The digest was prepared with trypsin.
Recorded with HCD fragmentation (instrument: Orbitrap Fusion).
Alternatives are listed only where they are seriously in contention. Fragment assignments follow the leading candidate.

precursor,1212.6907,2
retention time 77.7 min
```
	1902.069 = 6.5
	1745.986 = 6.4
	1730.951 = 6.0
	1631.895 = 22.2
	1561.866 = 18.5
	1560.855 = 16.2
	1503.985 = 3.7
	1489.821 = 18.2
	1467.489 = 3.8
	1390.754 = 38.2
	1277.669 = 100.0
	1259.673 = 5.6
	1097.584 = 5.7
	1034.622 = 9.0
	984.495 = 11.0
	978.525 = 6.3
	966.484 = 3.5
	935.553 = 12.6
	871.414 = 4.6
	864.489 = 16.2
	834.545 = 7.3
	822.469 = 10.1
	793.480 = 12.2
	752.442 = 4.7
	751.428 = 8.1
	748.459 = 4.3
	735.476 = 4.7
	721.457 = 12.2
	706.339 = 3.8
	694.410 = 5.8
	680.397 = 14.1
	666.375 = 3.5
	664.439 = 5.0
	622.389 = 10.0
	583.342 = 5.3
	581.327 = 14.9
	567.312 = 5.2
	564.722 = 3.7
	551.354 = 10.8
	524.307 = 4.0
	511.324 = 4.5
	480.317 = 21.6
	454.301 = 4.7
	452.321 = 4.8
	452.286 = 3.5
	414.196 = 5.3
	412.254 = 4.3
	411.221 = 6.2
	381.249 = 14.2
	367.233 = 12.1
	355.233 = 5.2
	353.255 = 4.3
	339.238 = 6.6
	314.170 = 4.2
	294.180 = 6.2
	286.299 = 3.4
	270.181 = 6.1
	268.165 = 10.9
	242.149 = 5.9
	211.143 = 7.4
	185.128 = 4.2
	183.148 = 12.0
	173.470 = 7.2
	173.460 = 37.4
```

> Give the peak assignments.
294.180 (y2 +FK); 666.375 (y6); 978.525 (y9 +NPT); 1277.669 (y12 +PTT); 1390.754 (y13 +I); 1489.821 (y14 +V); 1560.855 (y15 +A); 1631.895 (y16 +A); 185.128 (b2 +IA); 314.170 (b3 +E); 411.221 (b4 +P); 524.307 (b5 +I); 581.327 (b6 +G); 680.397 (b7 +V); 793.480 (b8 +I); 935.553 (b10 +AA); 1034.622 (b11 +V); 183.148 (internal-PI-CO); 211.143 (internal-PI); 242.149 (internal-AAV); 268.165 (internal-PIG); 270.181 (internal-IGV); 355.233 (internal-VIAA); 367.233 (internal-PIGV); 381.249 (internal-AVIP); 414.196 (internal-PTTN); 480.317 (internal-PIGVI); 551.354 (internal-PIGVIA); 1561.866 (y15 isotope)

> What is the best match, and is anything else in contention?
IAEPIGVIAAVIPTTNPTSTAIFK
Estimated confidence: 99%

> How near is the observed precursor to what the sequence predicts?
Referenced to the computed m/z of 1212.6911, the error is -0.3 ppm.

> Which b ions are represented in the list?
b2, b3, b4, b5, b6, b7, b8, b10 and b11.

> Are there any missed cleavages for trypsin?
Missed sites: 0.

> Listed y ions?
y2, y6, y9, y12, y13, y14, y15 and y16.